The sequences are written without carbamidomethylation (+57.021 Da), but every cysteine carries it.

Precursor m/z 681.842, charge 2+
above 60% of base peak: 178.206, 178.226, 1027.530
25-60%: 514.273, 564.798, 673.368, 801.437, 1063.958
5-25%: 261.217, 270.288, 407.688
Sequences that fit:
1. FSTPEQAAK[GG]NR (prob. 0.90)
Mods: a diglycine remnant of ubiquitin on K9 | Chemical formula: C57H91N19O20 | Backbone bonds with an ion: 4 of 10 | Precursor neutral mass: 1361.669 Da
Fragment ions: y8 1027.53, y8²⁺ 514.27, y9²⁺ 564.80, y6 801.44, y5 673.37

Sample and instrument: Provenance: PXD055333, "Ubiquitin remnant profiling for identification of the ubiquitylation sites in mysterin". Material from Homo sapiens was analysed. Cleaved with trypsin. Acquisition: HCD on Orbitrap Fusion Lumos.